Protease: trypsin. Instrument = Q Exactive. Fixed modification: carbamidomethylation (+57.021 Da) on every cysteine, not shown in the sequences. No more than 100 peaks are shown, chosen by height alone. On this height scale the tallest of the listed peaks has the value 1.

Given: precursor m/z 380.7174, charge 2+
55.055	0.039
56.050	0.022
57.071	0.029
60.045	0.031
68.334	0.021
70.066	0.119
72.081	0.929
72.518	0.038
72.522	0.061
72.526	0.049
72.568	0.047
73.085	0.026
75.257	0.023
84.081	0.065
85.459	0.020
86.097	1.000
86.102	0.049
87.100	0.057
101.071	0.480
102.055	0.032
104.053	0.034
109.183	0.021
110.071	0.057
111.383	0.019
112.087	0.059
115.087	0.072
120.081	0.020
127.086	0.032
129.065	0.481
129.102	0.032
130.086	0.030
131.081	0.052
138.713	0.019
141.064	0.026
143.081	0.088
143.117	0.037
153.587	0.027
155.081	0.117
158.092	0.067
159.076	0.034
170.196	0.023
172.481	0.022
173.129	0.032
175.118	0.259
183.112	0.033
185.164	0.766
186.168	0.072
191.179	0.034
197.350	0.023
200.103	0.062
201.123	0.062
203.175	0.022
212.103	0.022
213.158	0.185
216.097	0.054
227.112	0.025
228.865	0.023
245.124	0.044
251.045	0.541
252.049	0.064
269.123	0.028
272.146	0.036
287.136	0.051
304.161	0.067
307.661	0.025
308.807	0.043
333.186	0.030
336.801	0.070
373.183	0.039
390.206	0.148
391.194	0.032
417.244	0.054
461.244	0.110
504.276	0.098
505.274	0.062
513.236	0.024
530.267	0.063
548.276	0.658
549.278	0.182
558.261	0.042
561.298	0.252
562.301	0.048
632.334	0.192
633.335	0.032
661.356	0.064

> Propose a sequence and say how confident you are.
1. VLSAGASR, probability 0.99

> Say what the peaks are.
60.045	Imm-S
72.081	Imm-V
86.097	Imm-L/I
87.100	Imm-L/I 13C
112.087	Imm-R-NH3
131.081	int(SA-CO)
141.064	int(SA-H2O)
158.092	y(1)-NH3
159.076	int(SA)
173.129	int(LS-CO)
175.118	y(1)
183.112	int(LS-H2O)
185.164	a(2)
186.168	a(2) 13C
201.123	int(LS)
213.158	b(2)
216.097	int(SAG)
245.124	y(2)-NH3
287.136	int(SAGA)
333.186	y(3)
373.183	y(4)-NH3
390.206	y(4)
461.244	y(5)
530.267	y(6)-H2O
548.276	y(6)
549.278	y(6) 13C
661.356	y(7)
Apparently also in the isolation window: GAAGSLER, 2+, precursor 380.70. Ions: b(2) 129.065, b(3) 200.103, y(2) 304.161, y(3) 417.244, y(4) 504.276, y(5) 561.298, y(6) 632.334